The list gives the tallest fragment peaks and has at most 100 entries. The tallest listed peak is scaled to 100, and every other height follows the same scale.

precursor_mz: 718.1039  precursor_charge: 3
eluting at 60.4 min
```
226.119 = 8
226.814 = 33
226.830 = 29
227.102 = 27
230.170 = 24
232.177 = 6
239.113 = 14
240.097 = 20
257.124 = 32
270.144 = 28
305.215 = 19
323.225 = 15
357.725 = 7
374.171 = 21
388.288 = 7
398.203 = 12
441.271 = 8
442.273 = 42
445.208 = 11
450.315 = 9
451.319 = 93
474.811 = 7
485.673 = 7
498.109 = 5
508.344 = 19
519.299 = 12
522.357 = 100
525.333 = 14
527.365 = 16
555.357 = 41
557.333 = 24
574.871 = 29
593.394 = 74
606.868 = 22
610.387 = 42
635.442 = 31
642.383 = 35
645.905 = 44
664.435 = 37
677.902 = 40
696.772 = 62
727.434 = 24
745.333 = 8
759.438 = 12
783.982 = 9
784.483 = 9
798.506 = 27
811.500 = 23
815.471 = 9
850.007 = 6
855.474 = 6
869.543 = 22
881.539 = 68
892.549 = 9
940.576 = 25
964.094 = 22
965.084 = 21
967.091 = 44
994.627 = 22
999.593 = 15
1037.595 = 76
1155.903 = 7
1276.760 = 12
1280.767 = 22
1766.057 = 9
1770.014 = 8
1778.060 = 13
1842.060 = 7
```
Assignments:
- 451.32: y1
- 522.36: y2
- 635.44: y3
- 798.51: y4
- 869.54: y5
- 940.58: y6
- 557.33: b4^2+
- 606.87: b5^2+
- 642.38: b6^2+
- 677.90: b7^2+
- 759.44: b8^2+
- 696.77: precursor-CH4SO^3+
- 305.22: intact tag
Rank 1: (tmtpro)-M(ox)K(tmtpro)QTVAAYIAK(tmtpro)
Confidence: 0.99
Modifications: a TMTpro tag on the N-terminus, oxidation on M1, a TMTpro tag on K2 and a TMTpro tag on K11 | Calculated mass: 2151.2907 Da | Share of listed intensity explained: 31% | Bond coverage: 7 of 10 | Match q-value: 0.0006

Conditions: Digestion was done with trypsin. MS/MS acquired on Orbitrap Fusion Lumos.